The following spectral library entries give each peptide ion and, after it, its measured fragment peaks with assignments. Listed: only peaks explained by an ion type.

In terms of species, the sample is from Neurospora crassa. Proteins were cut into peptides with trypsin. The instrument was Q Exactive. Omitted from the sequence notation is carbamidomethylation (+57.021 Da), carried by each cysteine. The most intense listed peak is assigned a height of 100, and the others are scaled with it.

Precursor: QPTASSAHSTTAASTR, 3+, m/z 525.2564
[
101.071 = 5 = a1
110.072 = 100 = immonium H
112.087 = 5 = immonium R-NH3
145.098 = 14 = int TA-CO
158.093 = 7 = y1-NH3
173.093 = 11 = int TA
175.119 = 23 = y1
208.109 = 23 = b2-H2O
209.091 = 22 = b2-NH3
225.099 = 6 = int HS
296.135 = 5 = int SAH
310.140 = 12 = b3-NH3
363.199 = 7 = y3
381.682 = 11 = b8-H2O²⁺
425.194 = 9 = b9-H2O²⁺
434.238 = 18 = y4
457.230 = 17 = y9-H2O²⁺
457.723 = 5 = y9-NH3²⁺
466.234 = 22 = y9²⁺
505.276 = 17 = y5
519.252 = 6 = parent-H2O³⁺
536.256 = 5 = y11-H2O²⁺
545.267 = 5 = y11²⁺
554.254 = 9 = b6-H2O
579.778 = 8 = y12-H2O²⁺
588.783 = 12 = y12²⁺
606.323 = 29 = y6
624.308 = 8 = y13²⁺
625.296 = 30 = b7-H2O
707.370 = 34 = y7
776.384 = 5 = y8-H2O
794.401 = 66 = y8
931.463 = 11 = y9
]
Probability: 99%

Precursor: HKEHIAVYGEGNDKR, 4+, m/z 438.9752
[
102.056 = 19 = immonium E
110.072 = 94 = immonium H
112.087 = 6 = immonium R-NH3
136.076 = 100 = immonium Y
143.118 = 33 = int AV-CO
159.076 = 6 = int GE-CO
171.113 = 10 = int AV
175.120 = 40 = y1
185.129 = 7 = int IA
187.072 = 7 = int GE
221.093 = 8 = int YG
249.099 = 7 = int EH-H2O
258.134 = 7 = y4-NH3²⁺
266.162 = 8 = b2
266.635 = 21 = b4²⁺
267.109 = 7 = int EH
295.156 = 12 = y5²⁺
303.215 = 68 = y2
323.177 = 11 = b5²⁺
350.672 = 7 = y6-H2O²⁺
358.694 = 13 = b6²⁺
377.191 = 11 = b3-H2O
388.190 = 10 = y7²⁺
395.203 = 10 = b3
408.232 = 14 = b7²⁺
418.243 = 13 = y3
469.721 = 12 = y8²⁺
504.268 = 9 = a4
514.254 = 5 = b4-H2O
515.253 = 5 = y4-NH3
518.271 = 6 = b9²⁺
532.270 = 12 = b4
572.276 = 7 = y5-NH3
589.307 = 32 = y5
757.353 = 4 = y7-H2O
758.342 = 7 = y7-NH3
775.371 = 34 = y7
938.437 = 18 = y8
]
Probability: 99%

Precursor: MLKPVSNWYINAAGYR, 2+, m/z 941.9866
[
104.054 = 12 = immonium M
136.076 = 7 = immonium Y
158.093 = 7 = y1-NH3
159.092 = 7 = immonium W
169.134 = 47 = int PV-CO
175.120 = 23 = y1
197.129 = 24 = int PV
217.137 = 80 = a2
226.156 = 6 = int KP
242.187 = 32 = int LK
245.133 = 8 = b2
284.162 = 11 = int PVS
321.156 = 4 = y2-NH3
325.224 = 11 = int KPV
355.216 = 4 = b3-H2O
388.164 = 5 = int SNW
395.206 = 10 = y3
398.204 = 10 = int PVSN
466.243 = 13 = y4
537.279 = 10 = y5
584.285 = 7 = int PVSNW
634.297 = 5 = y6-NH3
651.323 = 29 = y6
747.363 = 7 = y13-NH3²⁺
755.879 = 4 = y13²⁺
764.406 = 32 = y7
810.920 = 5 = y14-H2O²⁺
811.413 = 6 = y14-NH3²⁺
819.929 = 9 = y14²⁺
820.425 = 12 = y14²⁺ isotope
927.469 = 50 = y8
1113.551 = 30 = y9
1227.594 = 19 = y10
1297.597 = 6 = y11-NH3
1314.624 = 48 = y11
1413.699 = 14 = y12
1492.725 = 4 = y13-H2O
1493.734 = 8 = y13-NH3
1510.746 = 100 = y13
]
Probability: 99%

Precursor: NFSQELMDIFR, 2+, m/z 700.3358
[
101.072 = 17 = immonium Q
120.081 = 100 = immonium F
158.092 = 6 = y1-NH3
175.120 = 34 = y1
216.098 = 14 = int SQ
233.166 = 5 = int IF-CO
234.124 = 96 = a2
245.093 = 23 = b2-NH3
261.161 = 6 = int IF
262.119 = 37 = b2
305.162 = 9 = y2-NH3
322.188 = 17 = y2
331.141 = 10 = b3-H2O
332.125 = 5 = b3-NH3
345.140 = 11 = int SQE
349.152 = 6 = b3
360.159 = 10 = int LMD
435.273 = 53 = y3
550.300 = 22 = y4
681.341 = 33 = y5
794.425 = 45 = y6
905.455 = 8 = y7-H2O
923.468 = 34 = y7
1034.498 = 13 = y8-NH3
1051.530 = 17 = y8
1138.559 = 56 = y9
]
Probability: 99%

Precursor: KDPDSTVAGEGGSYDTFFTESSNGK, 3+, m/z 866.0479
[
102.056 = 16 = immonium E
120.081 = 91 = immonium F
129.103 = 53 = y1-H2O
136.076 = 100 = immonium Y
147.113 = 10 = y1
187.072 = 27 = int GE
202.082 = 10 = int SN
204.135 = 28 = y2
213.088 = 27 = int DP
217.082 = 21 = int DT
221.128 = 25 = int TF-CO
223.108 = 18 = int SY-CO
226.119 = 15 = b2-H2O
244.094 = 9 = int GEG
244.130 = 23 = b2
249.125 = 17 = int TF
251.103 = 8 = int SY
258.108 = 14 = int AGE
279.097 = 19 = int YD
300.120 = 23 = int PDS
301.151 = 18 = y3-NH3
318.178 = 25 = y3
365.149 = 10 = int GGSY
388.183 = 9 = y4-NH3
401.167 = 11 = int PDST
405.210 = 41 = y4
456.212 = 16 = b4
474.229 = 9 = y5-H2O
475.215 = 12 = y5-NH3
492.242 = 77 = y5
500.238 = 12 = int PDSTV
571.271 = 11 = int PDSTVA
603.276 = 14 = y6-H2O
604.262 = 9 = y6-NH3
621.284 = 50 = y6
626.280 = 8 = b6-H2O
644.289 = 19 = b6
704.319 = 10 = y7-H2O
705.302 = 10 = y7-NH3
722.332 = 90 = y7
725.354 = 14 = b7-H2O
743.360 = 31 = b7
814.396 = 27 = b8
869.401 = 96 = y8
1000.461 = 20 = b10
1016.473 = 34 = y9
1117.513 = 21 = y10
1232.541 = 20 = y11
]
Probability: 99%